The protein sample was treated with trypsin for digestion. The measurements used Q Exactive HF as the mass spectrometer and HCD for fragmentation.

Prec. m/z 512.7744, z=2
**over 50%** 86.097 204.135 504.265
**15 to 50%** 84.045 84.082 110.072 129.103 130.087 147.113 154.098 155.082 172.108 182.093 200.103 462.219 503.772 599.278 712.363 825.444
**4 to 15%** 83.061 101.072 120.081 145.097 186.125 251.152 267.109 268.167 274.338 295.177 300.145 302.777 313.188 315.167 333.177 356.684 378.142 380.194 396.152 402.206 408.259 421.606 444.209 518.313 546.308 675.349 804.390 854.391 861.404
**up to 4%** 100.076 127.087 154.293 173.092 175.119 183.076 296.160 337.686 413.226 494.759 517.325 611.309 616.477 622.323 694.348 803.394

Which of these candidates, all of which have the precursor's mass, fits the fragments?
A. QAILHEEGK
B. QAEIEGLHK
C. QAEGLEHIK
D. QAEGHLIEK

A
A count of matched b and y ions gives 12 for A, 4 for B, 4 for C and 4 for D.

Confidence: near certain
Ions assigned: {"y1": 147.113, "y2": 204.135, "y3": 333.177, "y4": 462.219, "y5": 599.278, "y5++": 300.145, "y6": 712.363, "y6++": 356.684, "y7": 825.444, "y7++": 413.226, "b2": 200.103, "b3": 313.188, "y1-H2O": 129.103, "y1-NH3": 130.087, "y2-H2O": 186.125, "y3-H2O": 315.167, "y4-H2O": 444.209, "y6-H2O": 694.348, "b2-H2O": 182.093, "b2-NH3": 183.076, "b3-H2O": 295.177, "b3-NH3": 296.160, "b4-H2O": 408.259, "b5-NH3": 546.308, "b6-NH3": 675.349, "b6-H2O++": 337.686, "b7-NH3": 804.390, "b7-H2O++": 402.206, "b8-NH3": 861.404, "a1": 101.072, "a2": 172.108, "precursor-H2O++": 503.772, "precursor-NH3++": 504.265, "LH internal": 251.152, "HE internal": 267.109, "HEE-H2O internal": 378.142, "LHE internal": 380.194, "HEE internal": 396.152, "imm. E-H2O": 84.045, "imm. K-NH3": 84.082, "imm. L/I": 86.097, "imm. H": 110.072}